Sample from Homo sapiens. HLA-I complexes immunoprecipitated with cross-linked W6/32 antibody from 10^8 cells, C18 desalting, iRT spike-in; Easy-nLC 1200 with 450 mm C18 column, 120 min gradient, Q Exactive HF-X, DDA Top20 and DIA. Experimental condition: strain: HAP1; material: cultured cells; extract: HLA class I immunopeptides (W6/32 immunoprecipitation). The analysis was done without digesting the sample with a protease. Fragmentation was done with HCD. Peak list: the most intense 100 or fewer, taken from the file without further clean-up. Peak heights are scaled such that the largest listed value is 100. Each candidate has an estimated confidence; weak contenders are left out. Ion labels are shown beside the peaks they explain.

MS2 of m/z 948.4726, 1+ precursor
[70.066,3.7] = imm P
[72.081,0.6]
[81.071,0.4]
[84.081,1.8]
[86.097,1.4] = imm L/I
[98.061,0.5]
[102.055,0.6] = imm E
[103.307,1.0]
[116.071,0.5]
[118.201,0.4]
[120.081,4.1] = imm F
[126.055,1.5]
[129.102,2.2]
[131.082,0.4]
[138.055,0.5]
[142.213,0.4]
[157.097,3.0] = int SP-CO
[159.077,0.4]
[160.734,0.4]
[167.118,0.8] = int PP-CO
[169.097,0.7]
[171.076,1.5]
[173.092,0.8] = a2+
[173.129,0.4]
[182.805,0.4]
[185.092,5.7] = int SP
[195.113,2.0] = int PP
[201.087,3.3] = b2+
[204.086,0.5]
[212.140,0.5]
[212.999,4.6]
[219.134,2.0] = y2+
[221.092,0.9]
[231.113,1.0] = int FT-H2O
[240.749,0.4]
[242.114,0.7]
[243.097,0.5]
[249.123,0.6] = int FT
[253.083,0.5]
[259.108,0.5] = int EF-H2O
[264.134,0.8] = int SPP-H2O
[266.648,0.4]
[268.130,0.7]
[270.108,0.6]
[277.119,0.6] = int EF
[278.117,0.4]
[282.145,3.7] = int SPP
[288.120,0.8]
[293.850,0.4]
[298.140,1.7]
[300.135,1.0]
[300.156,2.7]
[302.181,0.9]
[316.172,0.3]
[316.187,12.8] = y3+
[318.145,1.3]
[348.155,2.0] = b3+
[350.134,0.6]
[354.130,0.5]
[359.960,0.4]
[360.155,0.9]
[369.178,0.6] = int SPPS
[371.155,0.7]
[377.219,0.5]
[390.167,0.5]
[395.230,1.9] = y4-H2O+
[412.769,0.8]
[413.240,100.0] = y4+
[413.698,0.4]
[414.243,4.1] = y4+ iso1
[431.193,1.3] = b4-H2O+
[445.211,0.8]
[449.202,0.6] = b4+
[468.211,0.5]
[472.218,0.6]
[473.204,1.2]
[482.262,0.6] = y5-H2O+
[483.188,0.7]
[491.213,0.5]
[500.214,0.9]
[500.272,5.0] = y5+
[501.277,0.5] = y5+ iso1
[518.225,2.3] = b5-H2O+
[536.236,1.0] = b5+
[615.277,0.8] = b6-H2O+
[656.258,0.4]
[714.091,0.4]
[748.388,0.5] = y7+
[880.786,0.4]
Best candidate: AEFTSPPSL - confident, 99%
Elemental formula: C43H65N9O15 | Calculated monoisotopic mass: 947.4600 Da | Precursor mass error: +5.6 ppm | Matched intensity: 79% | Bonds covered: 6 of 8 | Measured neutral mass: 947.465 Da | Residues the ladder does not order: A1-E2, S8-L9